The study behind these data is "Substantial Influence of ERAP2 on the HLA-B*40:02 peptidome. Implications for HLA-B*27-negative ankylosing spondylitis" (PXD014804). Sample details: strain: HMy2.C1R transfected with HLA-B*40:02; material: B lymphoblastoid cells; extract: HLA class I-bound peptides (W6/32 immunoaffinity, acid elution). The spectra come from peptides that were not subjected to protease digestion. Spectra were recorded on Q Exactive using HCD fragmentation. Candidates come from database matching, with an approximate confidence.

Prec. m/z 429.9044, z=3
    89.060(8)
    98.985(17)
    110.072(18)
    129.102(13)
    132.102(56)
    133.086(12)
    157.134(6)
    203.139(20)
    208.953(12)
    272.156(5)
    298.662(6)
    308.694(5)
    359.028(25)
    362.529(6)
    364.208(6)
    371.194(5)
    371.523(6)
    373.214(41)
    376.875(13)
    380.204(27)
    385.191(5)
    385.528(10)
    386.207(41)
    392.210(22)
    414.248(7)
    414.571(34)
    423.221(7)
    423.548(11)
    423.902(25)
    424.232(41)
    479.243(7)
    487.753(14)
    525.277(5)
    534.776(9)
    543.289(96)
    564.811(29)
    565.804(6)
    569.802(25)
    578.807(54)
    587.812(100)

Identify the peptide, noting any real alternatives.
REKEEREKAL
Probability: 99%

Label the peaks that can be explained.
132.102 y1, 203.139 y2, 308.694 y5 2+, 364.208 y6-H2O 2+, 373.214 y6 2+, 414.248 b3, 423.902 precursor-H2O 3+, 424.232 precursor-NH3 3+, 479.243 b7 2+, 525.277 b4-H2O, 534.776 b8-NH3 2+, 543.289 b4, 569.802 b9-H2O 2+, 578.807 b9 2+

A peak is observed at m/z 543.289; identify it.
That's b4 at m/z 543.289, in other words the first 4 residues (REKE), charge 1+.